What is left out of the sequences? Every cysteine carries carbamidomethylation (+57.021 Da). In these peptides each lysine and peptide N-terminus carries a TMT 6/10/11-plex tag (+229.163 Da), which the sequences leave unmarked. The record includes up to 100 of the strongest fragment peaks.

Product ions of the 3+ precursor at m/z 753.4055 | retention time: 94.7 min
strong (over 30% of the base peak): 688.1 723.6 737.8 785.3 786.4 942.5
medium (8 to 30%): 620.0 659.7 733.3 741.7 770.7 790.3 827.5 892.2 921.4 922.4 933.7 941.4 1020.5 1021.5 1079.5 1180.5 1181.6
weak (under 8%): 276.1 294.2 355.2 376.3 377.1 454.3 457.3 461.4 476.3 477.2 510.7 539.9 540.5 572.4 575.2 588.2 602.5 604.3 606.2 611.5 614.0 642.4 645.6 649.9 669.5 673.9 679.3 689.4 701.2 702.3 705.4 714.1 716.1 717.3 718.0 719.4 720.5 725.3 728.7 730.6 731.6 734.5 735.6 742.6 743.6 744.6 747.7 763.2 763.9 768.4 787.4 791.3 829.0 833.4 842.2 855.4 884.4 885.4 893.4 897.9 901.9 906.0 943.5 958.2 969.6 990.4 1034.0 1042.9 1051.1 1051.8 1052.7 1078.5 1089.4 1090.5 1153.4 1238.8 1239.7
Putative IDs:
1) NIFEGMVCHGVPLVTISR, confident
Monoisotopic mass: 2257.1914 Da; Matched intensity: 61%; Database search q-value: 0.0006; Precursor neutral mass: 2257.195 Da; Order not shown by the fragments: N1-I2, F3-E4, P12-L13, I16-R18
Annotation: b11^2 (737.8); y7 (785.3); b10^2 or y6 (688.1); y7 M+1 (786.4); b15^2 (942.5); y9 (941.4); b9^2 (659.7); b7 (1020.5); b6 (921.4); b7 M+1 (1021.5); b8 (1180.5); b4 (733.3); b14^2 (892.2); b5 (790.3); y11^2 (620.0); y10 (1078.5); y8 (884.4); b4 M+1 (734.5); y10^2 (539.9); b5 M+1 (791.3); y4 (476.3); y5 (575.2); b2 (457.3)

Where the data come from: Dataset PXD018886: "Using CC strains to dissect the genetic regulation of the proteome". The sample analysed here came from Mus musculus. Conditions of this sample: material: liver; strain: Collaborative Cross inbred strains (mixed); mixed: 10 Collaborative Cross mice of both sexes plus pooled reference channel. The digestion used trypsin. The mass spectrometer used was Orbitrap Fusion Lumos, with CID as the fragmentation method. Fragment tolerance: 0.5 m/z.